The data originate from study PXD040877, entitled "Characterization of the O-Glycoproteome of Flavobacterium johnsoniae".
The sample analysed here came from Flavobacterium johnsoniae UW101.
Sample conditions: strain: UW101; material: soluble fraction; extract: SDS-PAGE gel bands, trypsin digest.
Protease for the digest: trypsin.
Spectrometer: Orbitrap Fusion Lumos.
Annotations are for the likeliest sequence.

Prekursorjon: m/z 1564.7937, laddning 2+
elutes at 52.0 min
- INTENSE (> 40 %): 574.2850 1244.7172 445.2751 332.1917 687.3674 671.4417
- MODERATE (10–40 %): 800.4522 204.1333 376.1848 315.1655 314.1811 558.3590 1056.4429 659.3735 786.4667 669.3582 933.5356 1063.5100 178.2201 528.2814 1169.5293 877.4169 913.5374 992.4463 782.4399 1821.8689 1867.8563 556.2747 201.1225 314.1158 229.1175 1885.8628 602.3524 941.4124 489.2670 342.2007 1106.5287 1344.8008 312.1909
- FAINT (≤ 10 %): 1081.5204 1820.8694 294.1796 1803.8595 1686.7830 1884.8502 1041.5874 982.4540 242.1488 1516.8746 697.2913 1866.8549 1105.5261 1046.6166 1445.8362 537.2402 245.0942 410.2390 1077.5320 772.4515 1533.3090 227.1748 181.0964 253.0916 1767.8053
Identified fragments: 201.1225 -> a2, 204.1333 -> y2, 227.1748 -> internal-LI, 229.1175 -> b2, 242.1488 -> internal-LQ, 245.0942 -> internal-PM(ox), 253.0916 -> internal-HD, 294.1796 -> internal-PTL-H2O, 312.1909 -> internal-PTL, 314.1811 -> y3-H2O, 315.1655 -> y3-NH3, 332.1917 -> y3, 342.2007 -> internal-DLI, 376.1848 -> internal-LFD, 445.2751 -> y4, 489.2670 -> internal-LFDL, 558.3590 -> y5, 574.2850 -> internal-PTLFD, 671.4417 -> y6, 687.3674 -> internal-PTLFDL, 697.2913 -> internal-PM(ox)SIHD, 786.4667 -> y7, 877.4169 -> b8-CH4SO, 933.5356 -> y8, 941.4124 -> b8, 982.4540 -> b19-H2O++, 992.4463 -> b9-CH4SO, 1046.6166 -> y9, 1056.4429 -> b9, 1105.5261 -> b10-CH4SO, 1106.5287 -> b10-CH4SO isotope, 1169.5293 -> b10, 1244.7172 -> y11, 1767.8053 -> b17-H2O, 1820.8694 -> b18-CH4SO, 1821.8689 -> b18-CH4SO isotope, 1866.8549 -> b18-H2O, 1867.8563 -> b18-NH3
Proposed peptide: DIMPM(ox)SIHDLGNSSVATVPTLFDLILQGK (confidence 0.75); alternatively DIM(ox)PMSIHDLGNSSVATVPTLFDLILQGK (confidence 0.15)
Protein: Beta-ketoacyl-acyl-carrier-protein synthase I (Fjoh_0446, A5FMT1)
Species: Flavobacterium johnsoniae
Precursor neutral mass: 3127.573 Da